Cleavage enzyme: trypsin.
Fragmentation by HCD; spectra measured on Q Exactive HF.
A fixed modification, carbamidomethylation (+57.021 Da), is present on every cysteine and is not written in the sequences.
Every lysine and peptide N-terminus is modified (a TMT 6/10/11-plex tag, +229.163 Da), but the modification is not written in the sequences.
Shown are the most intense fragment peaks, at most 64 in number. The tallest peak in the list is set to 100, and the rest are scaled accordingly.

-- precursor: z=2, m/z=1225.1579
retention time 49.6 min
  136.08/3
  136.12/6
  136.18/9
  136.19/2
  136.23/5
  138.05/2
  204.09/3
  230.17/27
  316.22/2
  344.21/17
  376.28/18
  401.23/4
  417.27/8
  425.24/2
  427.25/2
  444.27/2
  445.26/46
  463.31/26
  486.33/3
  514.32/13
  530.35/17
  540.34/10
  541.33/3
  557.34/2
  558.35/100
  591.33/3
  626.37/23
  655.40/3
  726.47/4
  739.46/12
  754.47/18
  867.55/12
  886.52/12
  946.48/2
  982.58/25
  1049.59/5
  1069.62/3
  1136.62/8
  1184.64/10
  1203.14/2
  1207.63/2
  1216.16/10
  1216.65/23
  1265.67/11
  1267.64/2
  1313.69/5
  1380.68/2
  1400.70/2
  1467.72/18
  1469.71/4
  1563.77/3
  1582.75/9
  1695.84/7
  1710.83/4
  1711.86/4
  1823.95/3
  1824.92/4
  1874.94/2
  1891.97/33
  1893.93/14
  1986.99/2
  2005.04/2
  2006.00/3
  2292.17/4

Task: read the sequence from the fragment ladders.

Precursor neutral mass is 2448.301 Da (m/z 1225.1579, charge state 2+).

y ions: C-terminus first, starting mass water plus a proton (19.018):
y1 376.28: +357.26 = K(+229.16)
y2 463.31: +87.03 = S
y3 626.37: +163.06 = Y
y4 739.46: +113.09 = L/I
y5 886.52: +147.06 = F
y6 1049.59: +163.07 = Y
y7 1136.62: +87.03 = S
y8 1265.67: +129.05 = E
y9 1380.68: +115.01 = D
y10 1467.72: +87.04 = S
y11 1582.75: +115.03 = D
y12 1695.84: +113.09 = L/I
y14 1891.97: +196.13 = a gap (could be P + V, in either order)
y15 2005.04: +113.07 = L/I
Interval from the last y ion to the full peptide (MH+): 444.27 = a gap (could be N + T, or Q + S, after taking off the terminal +229.16, in either order)

In the b series, reading runs from the N-terminus and begins at a proton (1.007):
b1 344.21: +343.20 = N with the terminal +229.16
b2 445.26: +101.05 = T
b3 558.35: +113.09 = L/I
b4 655.40: +97.05 = P
b5 754.47: +99.07 = V
b6 867.55: +113.08 = L/I
b7 982.58: +115.03 = D
b8 1069.62: +87.04 = S
b9 1184.64: +115.02 = D
b10 1313.69: +129.05 = E
b11 1400.70: +87.01 = S
b12 1563.77: +163.07 = Y
b13 1710.83: +147.06 = F
b15 1986.99: +276.16 = a gap (could be L/I + Y, in either order)
From the last b ion to the whole peptide (MH+, less water): 444.31 = a gap (could be K(+229.16) + S, in either order)

The peptide that matches is NTLPVLDSDESYFLYSK, with a calculated mass of 2448.283 Da. Telling L from I takes more than these masses.

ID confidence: secure
Annotation:
136.08: Y immonium
230.17: intact tag
316.22: a1
344.21: b1
376.28: y1
417.27: a2
425.24: internal-PVLD
427.25: b2-H2O
445.26: b2
463.31: y2
530.35: a3
540.34: b3-H2O
558.35: b3
626.37: y3
655.40: b4
726.47: a5
739.46: y4
754.47: b5
867.55: b6
886.52: y5
946.48: y14++
982.58: b7
1049.59: y6
1069.62: b8
1136.62: y7
1184.64: b9
1216.16: parent-H2O++
1216.65: parent-NH3++
1265.67: y8
1313.69: b10
1380.68: y9
1400.70: b11
1467.72: y10
1563.77: b12
1582.75: y11
1695.84: y12
1710.83: b13
1874.94: y14-NH3
1891.97: y14
1986.99: b15
2005.04: y15